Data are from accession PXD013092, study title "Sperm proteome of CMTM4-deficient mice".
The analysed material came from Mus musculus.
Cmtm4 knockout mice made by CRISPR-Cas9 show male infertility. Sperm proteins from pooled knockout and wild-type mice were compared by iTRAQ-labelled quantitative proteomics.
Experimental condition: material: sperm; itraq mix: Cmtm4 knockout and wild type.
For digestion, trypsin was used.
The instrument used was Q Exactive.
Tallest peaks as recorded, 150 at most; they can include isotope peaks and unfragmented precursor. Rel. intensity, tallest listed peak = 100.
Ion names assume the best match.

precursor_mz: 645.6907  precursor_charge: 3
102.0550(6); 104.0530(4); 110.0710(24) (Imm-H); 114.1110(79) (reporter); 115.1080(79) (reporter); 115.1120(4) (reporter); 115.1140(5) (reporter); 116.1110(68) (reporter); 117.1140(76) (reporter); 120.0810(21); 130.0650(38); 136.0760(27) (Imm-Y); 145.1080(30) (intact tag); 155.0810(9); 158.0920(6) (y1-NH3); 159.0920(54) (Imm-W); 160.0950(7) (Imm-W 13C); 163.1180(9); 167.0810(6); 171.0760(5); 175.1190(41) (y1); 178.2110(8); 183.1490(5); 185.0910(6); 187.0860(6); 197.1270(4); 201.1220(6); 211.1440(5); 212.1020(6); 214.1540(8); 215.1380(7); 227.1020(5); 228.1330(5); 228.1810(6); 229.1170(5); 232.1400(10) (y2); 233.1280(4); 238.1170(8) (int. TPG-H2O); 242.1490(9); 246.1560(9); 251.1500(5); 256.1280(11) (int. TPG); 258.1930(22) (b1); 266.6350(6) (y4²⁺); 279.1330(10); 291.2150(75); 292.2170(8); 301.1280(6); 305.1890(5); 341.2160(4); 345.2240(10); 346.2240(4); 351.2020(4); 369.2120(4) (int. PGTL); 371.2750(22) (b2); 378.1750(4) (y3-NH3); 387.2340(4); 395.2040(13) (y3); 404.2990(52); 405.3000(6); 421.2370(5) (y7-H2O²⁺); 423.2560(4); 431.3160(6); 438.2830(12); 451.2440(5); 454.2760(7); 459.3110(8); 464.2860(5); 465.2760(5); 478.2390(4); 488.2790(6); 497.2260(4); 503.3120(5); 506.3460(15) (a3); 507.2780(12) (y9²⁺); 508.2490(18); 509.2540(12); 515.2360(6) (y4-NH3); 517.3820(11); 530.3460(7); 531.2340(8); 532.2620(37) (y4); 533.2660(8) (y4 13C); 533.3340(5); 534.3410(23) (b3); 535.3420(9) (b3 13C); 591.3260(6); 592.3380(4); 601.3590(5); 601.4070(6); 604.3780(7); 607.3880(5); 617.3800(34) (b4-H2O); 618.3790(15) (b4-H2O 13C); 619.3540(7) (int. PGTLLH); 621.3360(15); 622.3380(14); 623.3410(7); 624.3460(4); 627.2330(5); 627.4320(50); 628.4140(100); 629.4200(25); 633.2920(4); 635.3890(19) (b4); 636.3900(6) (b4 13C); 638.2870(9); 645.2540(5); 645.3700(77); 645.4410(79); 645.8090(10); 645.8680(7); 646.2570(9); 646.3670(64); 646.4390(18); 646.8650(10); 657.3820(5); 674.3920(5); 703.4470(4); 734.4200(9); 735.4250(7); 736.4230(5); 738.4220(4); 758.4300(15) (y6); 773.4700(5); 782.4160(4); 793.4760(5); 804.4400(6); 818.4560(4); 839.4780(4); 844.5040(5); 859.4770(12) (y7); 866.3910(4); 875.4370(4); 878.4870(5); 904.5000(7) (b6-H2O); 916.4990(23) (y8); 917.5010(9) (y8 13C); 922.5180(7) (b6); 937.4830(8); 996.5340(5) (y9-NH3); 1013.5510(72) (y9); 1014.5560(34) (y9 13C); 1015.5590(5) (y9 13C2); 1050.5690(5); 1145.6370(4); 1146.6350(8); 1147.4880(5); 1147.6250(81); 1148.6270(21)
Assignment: [iTRAQ4plex]-ILYTWTPGTLLHYGR - 99%
Mods: an iTRAQ 4-plex tag on the N-terminus | Monoisotopic mass: 1934.0536 Da | Precursor mass error: -1.7 ppm | Intensity explained: 43% | Protein match: Synaptojanin-1 (Synj1, Q8CHC4) | Observed mass: 1934.050 Da